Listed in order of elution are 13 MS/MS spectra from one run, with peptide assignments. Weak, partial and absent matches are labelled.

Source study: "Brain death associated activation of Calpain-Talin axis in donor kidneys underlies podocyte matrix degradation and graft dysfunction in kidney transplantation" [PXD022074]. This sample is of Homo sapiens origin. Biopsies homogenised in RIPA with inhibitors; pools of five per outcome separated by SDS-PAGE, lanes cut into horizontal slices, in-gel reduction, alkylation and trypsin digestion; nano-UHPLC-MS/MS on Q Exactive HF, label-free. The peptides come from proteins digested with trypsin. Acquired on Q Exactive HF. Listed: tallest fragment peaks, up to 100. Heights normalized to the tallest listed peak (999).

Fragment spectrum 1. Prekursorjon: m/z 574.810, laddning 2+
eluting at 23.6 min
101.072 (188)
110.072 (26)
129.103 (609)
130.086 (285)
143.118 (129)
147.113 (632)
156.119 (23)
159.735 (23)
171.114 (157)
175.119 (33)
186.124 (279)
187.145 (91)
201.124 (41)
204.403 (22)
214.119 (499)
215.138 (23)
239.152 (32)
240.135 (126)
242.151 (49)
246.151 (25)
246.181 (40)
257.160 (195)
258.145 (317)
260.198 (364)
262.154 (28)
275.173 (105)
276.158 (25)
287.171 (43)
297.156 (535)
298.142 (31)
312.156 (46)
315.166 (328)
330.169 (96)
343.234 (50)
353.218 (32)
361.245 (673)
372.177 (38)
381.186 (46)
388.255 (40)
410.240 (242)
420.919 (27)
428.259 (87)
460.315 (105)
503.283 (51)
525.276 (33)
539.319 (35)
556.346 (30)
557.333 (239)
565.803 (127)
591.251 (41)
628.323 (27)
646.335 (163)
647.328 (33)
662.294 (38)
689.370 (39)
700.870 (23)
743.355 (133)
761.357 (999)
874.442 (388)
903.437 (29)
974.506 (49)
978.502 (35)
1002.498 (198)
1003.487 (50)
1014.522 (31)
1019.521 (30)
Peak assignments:
| m/z | ion |
|---|---|
| 147.113 | y1 +K |
| 275.173 | y2 +Q |
| 388.255 | y3 +I |
| 503.283 | y4 +D |
| 978.502 | y7 +TRW(diox) |
| 525.276 | y8 2+ +A |
| 171.114 | b2 +VA |
| 428.259 | b4 +TR |
| 646.335 | b5 +W(diox) |
| 761.357 | b6 +D |
| 381.186 | b6 2+ |
| 874.442 | b7 +I |
| 1002.498 | b8 +Q |
| 129.103 | y1-H2O |
| 130.086 | y1-NH3 |
| 257.160 | y2-H2O |
| 258.145 | y2-NH3 |
| 628.323 | b5-H2O |
| 743.355 | b6-H2O |
| 372.177 | b6-H2O 2+ |
| 143.118 | a2 |
| 974.506 | a8 |
| 565.803 | precursor-H2O 2+ |
| 242.151 | int. IQ |
| 591.251 | int. TRW(diox)D |
| 101.072 | imm. Q |
Putative peptide: VATRW(diox)DIQK [high, 85%]

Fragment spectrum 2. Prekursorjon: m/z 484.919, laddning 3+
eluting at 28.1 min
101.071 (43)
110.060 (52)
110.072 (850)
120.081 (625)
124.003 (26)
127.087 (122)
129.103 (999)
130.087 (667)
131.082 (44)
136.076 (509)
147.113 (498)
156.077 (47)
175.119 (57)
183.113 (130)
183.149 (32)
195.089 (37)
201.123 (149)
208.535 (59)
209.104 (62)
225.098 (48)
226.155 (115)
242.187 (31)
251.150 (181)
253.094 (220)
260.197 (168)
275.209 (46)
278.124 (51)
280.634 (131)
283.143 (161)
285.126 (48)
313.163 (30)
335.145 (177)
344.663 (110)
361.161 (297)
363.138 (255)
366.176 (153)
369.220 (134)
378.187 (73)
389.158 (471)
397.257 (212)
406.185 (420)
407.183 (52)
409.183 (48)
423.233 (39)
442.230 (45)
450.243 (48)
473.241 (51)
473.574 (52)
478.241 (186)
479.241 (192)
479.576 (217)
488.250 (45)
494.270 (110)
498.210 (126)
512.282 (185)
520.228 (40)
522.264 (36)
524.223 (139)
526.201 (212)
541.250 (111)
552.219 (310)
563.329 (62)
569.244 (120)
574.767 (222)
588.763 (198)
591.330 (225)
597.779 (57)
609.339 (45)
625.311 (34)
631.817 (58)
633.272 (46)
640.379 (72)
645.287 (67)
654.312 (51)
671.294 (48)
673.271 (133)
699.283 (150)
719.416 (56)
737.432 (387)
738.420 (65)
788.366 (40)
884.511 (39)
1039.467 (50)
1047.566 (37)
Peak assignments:
| m/z | ion |
|---|---|
| 147.113 | y1 +K |
| 260.197 | y2 +L |
| 397.257 | y3 +H |
| 512.282 | y4 +D |
| 640.379 | y5 +K |
| 737.432 | y6 +P |
| 369.220 | y6 2+ |
| 1047.566 | y8 +YF |
| 406.185 | b4 |
| 569.244 | b5 +Y |
| 285.126 | b5 2+ |
| 129.103 | y1-H2O |
| 130.087 | y1-NH3 |
| 242.187 | y2-H2O |
| 494.270 | y4-H2O |
| 719.416 | y6-H2O |
| 389.158 | b4-NH3 |
| 552.219 | b5-NH3 |
| 699.283 | b6-NH3 |
| 1039.467 | b9-NH3 |
| 588.763 | b10-NH3 2+ |
| 127.087 | a1 |
| 378.187 | a4 |
| 541.250 | a5 |
| 479.241 | precursor-NH3 3+ |
| 195.089 | int. GH |
| 225.098 | int. DH-CO |
| 226.155 | int. PK |
| 251.150 | int. HL |
| 253.094 | int. DH |
| 366.176 | int. DHL |
| 478.241 | int. PKDH |
| 488.250 | int. FPKD |
| 591.330 | int. PKDHL |
| 101.071 | imm. Q |
| 110.072 | imm. H |
| 120.081 | imm. F |
| 136.076 | imm. Y |
| 479.576 | precursor-NH3 3+ isotope |
Putative peptide: (+26)-QGGHYFPKDHLK [moderate, 65%]

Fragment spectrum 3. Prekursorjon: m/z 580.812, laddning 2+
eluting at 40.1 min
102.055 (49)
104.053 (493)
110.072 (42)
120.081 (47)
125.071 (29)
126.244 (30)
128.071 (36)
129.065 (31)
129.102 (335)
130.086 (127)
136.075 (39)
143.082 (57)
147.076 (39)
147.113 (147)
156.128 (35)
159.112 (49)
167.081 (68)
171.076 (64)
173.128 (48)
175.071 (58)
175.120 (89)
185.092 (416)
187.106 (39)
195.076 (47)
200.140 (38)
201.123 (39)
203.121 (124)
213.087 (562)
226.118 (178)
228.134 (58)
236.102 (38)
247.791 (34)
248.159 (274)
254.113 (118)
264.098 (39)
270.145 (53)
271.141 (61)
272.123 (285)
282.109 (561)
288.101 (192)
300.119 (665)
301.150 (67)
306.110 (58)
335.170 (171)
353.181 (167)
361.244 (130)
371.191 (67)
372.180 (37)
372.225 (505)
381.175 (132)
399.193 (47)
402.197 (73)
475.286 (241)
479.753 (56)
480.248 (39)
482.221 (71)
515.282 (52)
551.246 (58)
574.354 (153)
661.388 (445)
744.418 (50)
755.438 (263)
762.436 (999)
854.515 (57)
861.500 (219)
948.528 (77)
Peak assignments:
| m/z | ion |
|---|---|
| 147.113 | y1 +K |
| 248.159 | y2 +T |
| 361.244 | y3 +L |
| 475.286 | y4 +N |
| 574.354 | y5 +V |
| 661.388 | y6 +S |
| 762.436 | y7 +T |
| 861.500 | y8 +V |
| 948.528 | y9 +S |
| 213.087 | b2 +(+26)-EG |
| 300.119 | b3 +S |
| 129.102 | y1-H2O |
| 130.086 | y1-NH3 |
| 744.418 | y7-H2O |
| 195.076 | b2-H2O |
| 282.109 | b3-H2O |
| 381.175 | b4-H2O |
| 482.221 | b5-H2O |
| 128.071 | a1 |
| 185.092 | a2 |
| 272.123 | a3 |
| 159.112 | int. SV-CO |
| 173.128 | int. VT-CO |
| 187.106 | int. SV |
| 200.140 | int. NL-CO |
| 201.123 | int. VT |
| 228.134 | int. NL |
| 301.150 | int. SVN |
| 402.197 | int. TSVN |
| 102.055 | imm. E |
Putative peptide: (+26)-EGSVTSVNLTK [high, 85%]

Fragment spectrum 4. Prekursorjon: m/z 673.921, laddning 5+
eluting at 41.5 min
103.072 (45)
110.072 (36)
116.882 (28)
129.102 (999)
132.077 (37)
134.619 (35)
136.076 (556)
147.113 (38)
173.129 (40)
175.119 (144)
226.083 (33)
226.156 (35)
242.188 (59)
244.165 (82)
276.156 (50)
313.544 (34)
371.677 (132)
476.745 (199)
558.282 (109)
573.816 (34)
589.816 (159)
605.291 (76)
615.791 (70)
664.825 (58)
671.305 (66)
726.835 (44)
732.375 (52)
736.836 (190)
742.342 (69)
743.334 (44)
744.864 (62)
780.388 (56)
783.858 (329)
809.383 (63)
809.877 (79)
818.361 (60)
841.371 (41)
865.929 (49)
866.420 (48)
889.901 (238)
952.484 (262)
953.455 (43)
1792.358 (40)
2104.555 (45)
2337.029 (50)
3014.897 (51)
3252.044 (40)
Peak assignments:
| m/z | ion |
|---|---|
| 175.119 | y1 +R |
| 605.291 | y5 |
| 742.342 | y6 +H |
| 371.677 | y6 2+ |
| 952.484 | y8 +PI |
| 476.745 | y8 2+ |
| 558.282 | y9 2+ +Y |
| 615.791 | y10 2+ +D |
| 736.836 | y12 2+ +NQ |
| 818.361 | y13 2+ +Y |
| 732.375 | b7 |
| 744.864 | b14 2+ |
| 809.383 | b15 2+ +E |
| 865.929 | b16 2+ +L |
| 671.305 | y11-NH3 2+ |
| 866.420 | y14-NH3 2+ |
| 226.156 | int. PK |
| 110.072 | imm. H |
| 136.076 | imm. Y |
| 809.877 | b15 2+ isotope |
Putative peptide: GAKW(ox)TTAPKPTM(ox)ADELYNQDYPIHSVEDR [very low, 35%]

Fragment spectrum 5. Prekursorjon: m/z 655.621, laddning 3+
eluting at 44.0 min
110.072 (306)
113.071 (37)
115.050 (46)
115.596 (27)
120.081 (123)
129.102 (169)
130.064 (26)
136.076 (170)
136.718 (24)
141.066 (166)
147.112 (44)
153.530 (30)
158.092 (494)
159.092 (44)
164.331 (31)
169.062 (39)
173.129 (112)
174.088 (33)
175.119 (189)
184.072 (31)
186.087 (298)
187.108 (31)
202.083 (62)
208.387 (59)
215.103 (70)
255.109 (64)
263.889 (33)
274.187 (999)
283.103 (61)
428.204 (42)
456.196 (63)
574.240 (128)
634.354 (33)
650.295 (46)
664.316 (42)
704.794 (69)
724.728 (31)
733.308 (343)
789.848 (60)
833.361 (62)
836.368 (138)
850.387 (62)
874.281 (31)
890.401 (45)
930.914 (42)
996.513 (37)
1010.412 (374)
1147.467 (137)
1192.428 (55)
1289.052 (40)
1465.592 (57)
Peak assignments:
| m/z | ion |
|---|---|
| 175.119 | y1 +R |
| 274.187 | y2 +V |
| 650.295 | y5 +TC(cam)D |
| 836.368 | y6 +W |
| 1010.412 | y7 +C(pam) |
| 1147.467 | y8 +H |
| 574.240 | y8 2+ |
| 704.794 | y11 2+ +GGF |
| 1465.592 | y12 +G |
| 733.308 | y12 2+ |
| 789.848 | y13 2+ +L |
| 833.361 | y14 2+ +S |
| 890.401 | y15 2+ +N |
| 186.087 | b2 +NA |
| 169.062 | b2-NH3 |
| 283.103 | b3-NH3 |
| 158.092 | a2 |
| 115.050 | int. GG |
| 174.088 | int. NS-CO |
| 184.072 | int. NS-H2O |
| 187.108 | int. DV-CO |
| 202.083 | int. NS |
| 215.103 | int. DV |
| 110.072 | imm. H |
| 120.081 | imm. F |
| 159.092 | imm. W |
Putative peptide: NANSLGGGFHC(pam)WTC(cam)DVR [high, 90%]

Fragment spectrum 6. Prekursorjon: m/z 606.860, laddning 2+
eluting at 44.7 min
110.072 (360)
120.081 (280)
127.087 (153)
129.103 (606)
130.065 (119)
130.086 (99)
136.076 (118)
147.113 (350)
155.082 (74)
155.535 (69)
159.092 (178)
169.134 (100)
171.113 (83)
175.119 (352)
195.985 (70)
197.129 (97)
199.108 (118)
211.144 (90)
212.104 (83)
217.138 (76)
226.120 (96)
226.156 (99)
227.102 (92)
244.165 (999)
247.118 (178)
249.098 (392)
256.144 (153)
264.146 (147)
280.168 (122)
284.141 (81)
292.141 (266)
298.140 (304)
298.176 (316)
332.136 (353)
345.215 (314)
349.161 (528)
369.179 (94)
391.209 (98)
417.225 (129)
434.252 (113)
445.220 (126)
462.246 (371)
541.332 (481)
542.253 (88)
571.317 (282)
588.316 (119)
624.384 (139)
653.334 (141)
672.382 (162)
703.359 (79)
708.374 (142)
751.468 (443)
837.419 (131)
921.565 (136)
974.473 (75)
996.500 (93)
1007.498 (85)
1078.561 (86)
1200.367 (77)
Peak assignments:
| m/z | ion |
|---|---|
| 147.113 | y1 +K |
| 244.165 | y2 +P |
| 345.215 | y3 +T |
| 541.332 | y5 +PV |
| 751.468 | y7 +PI |
| 921.565 | y9 +GI |
| 155.082 | b1 +(+26)-Q |
| 292.141 | b2 +H |
| 349.161 | b3 +G |
| 462.246 | b4 +I |
| 672.382 | b6 +PI |
| 129.103 | y1-H2O |
| 130.086 | y1-NH3 |
| 226.156 | y2-H2O |
| 332.136 | b3-NH3 |
| 445.220 | b4-NH3 |
| 127.087 | a1 |
| 264.146 | a2 |
| 434.252 | a4 |
| 169.134 | int. PV-CO |
| 171.113 | int. GI |
| 197.129 | int. PV |
| 199.108 | int. TP |
| 211.144 | int. IP |
| 280.168 | int. PVT-H2O |
| 298.176 | int. PVT |
| 110.072 | imm. H |
Putative peptide: (+26)-QHGIPIPVTPK [high, 90%]

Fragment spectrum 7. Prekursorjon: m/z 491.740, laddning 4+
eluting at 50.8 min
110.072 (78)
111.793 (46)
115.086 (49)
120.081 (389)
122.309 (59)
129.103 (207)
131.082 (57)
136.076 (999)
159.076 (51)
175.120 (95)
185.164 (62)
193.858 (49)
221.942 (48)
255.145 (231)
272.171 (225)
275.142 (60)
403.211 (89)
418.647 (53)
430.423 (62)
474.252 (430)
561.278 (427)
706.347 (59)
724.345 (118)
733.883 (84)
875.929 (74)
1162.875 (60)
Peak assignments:
| m/z | ion |
|---|---|
| 175.120 | y1 +R |
| 272.171 | y2 +P |
| 403.211 | y3 +M |
| 474.252 | y4 +A |
| 561.278 | y5 +S |
| 724.345 | y6 +Y |
| 255.145 | y2-NH3 |
| 706.347 | y6-H2O |
| 275.142 | b2-NH3 |
| 131.082 | int. TG-CO |
| 159.076 | int. TG |
| 120.081 | imm. F |
| 136.076 | imm. Y |
Putative peptide: YKTPDFESTGLYSAMPR as its M+1 isotope [high, 90%]

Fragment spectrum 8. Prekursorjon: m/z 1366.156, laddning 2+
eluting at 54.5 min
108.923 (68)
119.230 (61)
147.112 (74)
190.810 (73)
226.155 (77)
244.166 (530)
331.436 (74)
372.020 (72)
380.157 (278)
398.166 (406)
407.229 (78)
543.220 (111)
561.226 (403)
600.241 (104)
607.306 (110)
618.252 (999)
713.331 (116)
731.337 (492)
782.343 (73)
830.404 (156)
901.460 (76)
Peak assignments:
| m/z | ion |
|---|---|
| 147.112 | y1 +K |
| 244.166 | y2 +P |
| 407.229 | y3 +Y |
| 607.306 | y5 +EA |
| 398.166 | b4 |
| 561.226 | b5 +Y |
| 618.252 | b6 +G |
| 731.337 | b7 +L |
| 830.404 | b8 +V |
| 226.155 | y2-H2O |
| 380.157 | b4-H2O |
| 543.220 | b5-H2O |
| 600.241 | b6-H2O |
| 713.331 | b7-H2O |
Putative peptide: (+26)-EGGQYGLVAAC(cam)AAGGQGHAMIVEAYPK [low, 40%]

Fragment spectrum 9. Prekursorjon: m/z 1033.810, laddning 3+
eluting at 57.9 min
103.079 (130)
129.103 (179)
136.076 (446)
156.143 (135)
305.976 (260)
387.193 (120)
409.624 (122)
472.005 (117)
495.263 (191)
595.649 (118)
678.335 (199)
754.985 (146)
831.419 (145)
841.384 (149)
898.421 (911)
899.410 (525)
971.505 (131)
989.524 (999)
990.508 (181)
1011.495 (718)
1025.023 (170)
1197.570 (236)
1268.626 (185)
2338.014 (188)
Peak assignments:
| m/z | ion |
|---|---|
| 678.335 | y6 |
| 841.384 | y7 +Y |
| 898.421 | y8 +G |
| 1011.495 | y9 +L |
| 1197.570 | y10 +W |
| 1268.626 | y11 +A |
| 129.103 | y1-H2O |
| 136.076 | imm. Y |
Putative peptide: EKQMLAQGYPAYTTSC(cam)AWLGYSDDTLK as its M+2 isotope [very low, 25%]; EKQ(deam)MLAQGYPAYTTSC(cam)AWLGYSDDTLK as its M+1 isotope [very low, 25%]; EKQMLAQ(deam)GYPAYTTSC(cam)AWLGYSDDTLK as its M+1 isotope [very low, 10%]
A deamidated peptide is hard to tell from a heavier isotope of the unmodified one.

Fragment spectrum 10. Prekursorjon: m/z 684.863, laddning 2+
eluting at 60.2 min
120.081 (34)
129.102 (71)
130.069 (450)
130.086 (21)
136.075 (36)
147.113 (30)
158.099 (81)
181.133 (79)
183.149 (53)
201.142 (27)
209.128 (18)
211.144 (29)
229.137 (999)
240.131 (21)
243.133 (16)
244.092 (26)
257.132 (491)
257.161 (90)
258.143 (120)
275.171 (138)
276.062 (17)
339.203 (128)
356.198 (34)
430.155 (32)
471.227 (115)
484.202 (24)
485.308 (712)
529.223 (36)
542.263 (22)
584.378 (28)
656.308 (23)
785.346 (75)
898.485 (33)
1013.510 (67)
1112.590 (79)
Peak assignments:
| m/z | ion |
|---|---|
| 147.113 | y1 +K |
| 275.171 | y2 +Q |
| 485.308 | y4 +PI |
| 584.378 | y5 +V |
| 1112.590 | y10 |
| 257.132 | b2 +(+26)-VM |
| 356.198 | b3 +V |
| 471.227 | b4 +D |
| 542.263 | b5 +A |
| 656.308 | b6 +N |
| 785.346 | b7 +E |
| 129.102 | y1-H2O |
| 130.086 | y1-NH3 |
| 257.161 | y2-H2O |
| 258.143 | y2-NH3 |
| 229.137 | a2 |
| 183.149 | int. PI-CO |
| 211.144 | int. PI |
| 244.092 | int. NE |
| 339.203 | int. PIQ |
| 430.155 | int. DANE |
Putative peptide: (+26)-VMVDANEVPIQK [high, 90%]

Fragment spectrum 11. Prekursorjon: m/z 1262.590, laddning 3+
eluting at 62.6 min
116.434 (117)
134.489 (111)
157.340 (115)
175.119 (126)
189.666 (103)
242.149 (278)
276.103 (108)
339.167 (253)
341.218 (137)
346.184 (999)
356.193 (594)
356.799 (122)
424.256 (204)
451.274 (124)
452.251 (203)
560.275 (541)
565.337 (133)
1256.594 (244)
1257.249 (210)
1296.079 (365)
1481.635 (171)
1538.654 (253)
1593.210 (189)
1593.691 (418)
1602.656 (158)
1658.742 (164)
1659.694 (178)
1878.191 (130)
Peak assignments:
| m/z | ion |
|---|---|
| 175.119 | y1 +R |
| 346.184 | y3 +GN |
| 560.275 | y5 +VD |
| 1296.079 | y21 2+ |
| 1658.742 | y28 2+ |
| 242.149 | b2 +QL |
| 356.193 | b3 +N |
| 1593.210 | y27-H2O 2+ |
| 1593.691 | y27-NH3 2+ |
| 339.167 | b3-NH3 |
| 451.274 | b4-H2O |
| 452.251 | b4-NH3 |
| 565.337 | b5-NH3 |
| 1256.594 | precursor-NH3 3+ |
| 341.218 | int. LNI |
Putative peptide: QLNIIQNAEAVHFFC(cam)NYEESRGNYLVDVDGNR as its M+1 isotope [very low, 30%]; QLNIIQN(deam)AEAVHFFC(cam)NYEESRGNYLVDVDGNR [very low, 20%]
A deamidated peptide is hard to tell from a heavier isotope of the unmodified one.

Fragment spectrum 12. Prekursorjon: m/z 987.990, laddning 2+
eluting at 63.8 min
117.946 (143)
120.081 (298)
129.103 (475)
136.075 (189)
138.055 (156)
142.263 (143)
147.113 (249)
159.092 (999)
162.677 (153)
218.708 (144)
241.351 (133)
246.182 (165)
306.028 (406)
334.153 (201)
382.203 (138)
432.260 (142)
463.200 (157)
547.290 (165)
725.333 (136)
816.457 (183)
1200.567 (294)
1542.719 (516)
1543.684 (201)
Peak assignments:
| m/z | ion |
|---|---|
| 147.113 | y1 +K |
| 246.182 | y2 +V |
| 432.260 | y3 +W |
| 547.290 | y4 +D |
| 1200.567 | b10 |
| 1542.719 | b13 +NID |
| 129.103 | y1-H2O |
| 159.092 | imm. W |
Putative peptide: DAQIRDSWLDNIDWVK as its M+1 isotope [high, 90%]

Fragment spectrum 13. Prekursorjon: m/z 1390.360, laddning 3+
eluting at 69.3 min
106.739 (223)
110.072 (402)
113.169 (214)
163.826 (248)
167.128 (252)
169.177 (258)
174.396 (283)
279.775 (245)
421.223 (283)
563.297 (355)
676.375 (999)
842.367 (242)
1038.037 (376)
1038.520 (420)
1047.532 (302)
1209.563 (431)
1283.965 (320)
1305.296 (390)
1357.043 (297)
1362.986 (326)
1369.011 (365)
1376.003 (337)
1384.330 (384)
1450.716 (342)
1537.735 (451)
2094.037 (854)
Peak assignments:
| m/z | ion |
|---|---|
| 1209.563 | y11 |
| 1450.716 | y14 +AAV |
| 1537.735 | y15 +S |
| 2094.037 | y20 |
| 1047.532 | y20 2+ |
| 676.375 | b7 |
| 1038.037 | b19 2+ |
| 1038.520 | y20-H2O 2+ |
| 1384.330 | precursor-NH3 3+ |
| 110.072 | imm. H |
Putative peptide: AALPSHVVTM(ox)LDNFPTNLHPMSQLSAAVTALNSESNFAR as its M+1 isotope [very low, 35%]; AALPSHVVTM(ox)LDNFPTN(deam)LHPMSQLSAAVTALNSESNFAR [very low, 10%]; AALPSHVVTM(ox)LDN(deam)FPTNLHPMSQLSAAVTALNSESNFAR [very low, 10%]
A deamidated peptide is hard to tell from a heavier isotope of the unmodified one.